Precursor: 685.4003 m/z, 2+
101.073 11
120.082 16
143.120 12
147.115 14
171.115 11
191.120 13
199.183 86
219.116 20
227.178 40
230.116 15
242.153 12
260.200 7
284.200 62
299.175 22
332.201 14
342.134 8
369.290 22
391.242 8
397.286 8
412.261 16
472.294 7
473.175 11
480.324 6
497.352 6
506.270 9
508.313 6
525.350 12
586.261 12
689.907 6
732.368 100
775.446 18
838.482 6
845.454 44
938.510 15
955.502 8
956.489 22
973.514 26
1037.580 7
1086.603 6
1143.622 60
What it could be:
1) LLGLQLPEDMIK, 0.99
Formula: C62H108N14O18S
Protein: ABC transporter substrate-binding protein (KII88_00360, A0AB35FWS0)
Location: 313-324
Neutral mass: 1368.786 Da
Explained peaks: 732.37 = y(6) | 199.18 = a(2) | 284.20 = b(3) | 1143.62 = y(10) | 845.45 = y(7) | 227.18 = b(2) | 973.51 = y(8) | 299.18 = internal-GLQ | 369.29 = a(4) | 956.49 = y(8)-NH3 | 412.26 = internal-LGLQ | 147.12 = y(1) | 525.35 = b(5) | 143.12 = internal-LG-CO | 242.15 = internal-LQ | 586.26 = internal-PEDMI | 101.07 = imm. Q | 473.18 = internal-PEDM | 171.12 = internal-LG | 506.27 = y(4) | 342.13 = internal-PED | 955.50 = y(8)-H2O | 397.29 = b(4) | 391.24 = y(3) | 260.20 = y(2) | 1086.60 = y(9) | 497.35 = a(5)
Probable co-eluting peptide: AFIVYPGIVFDK, charge 2, m/z 684.89; its peaks: 219.12 = b(2) | 332.20 = b(3) | 775.45 = y(7) | 938.51 = y(8) | 1037.58 = y(9)

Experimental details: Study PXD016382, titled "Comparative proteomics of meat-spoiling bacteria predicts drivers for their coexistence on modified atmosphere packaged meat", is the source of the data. Sample details: material: bacterial cells; medium: meat simulation medium; time: exponential growth phase. Protein digestion was performed with trypsin. MS2 spectra: HCD, acquired on Q Exactive HF-X.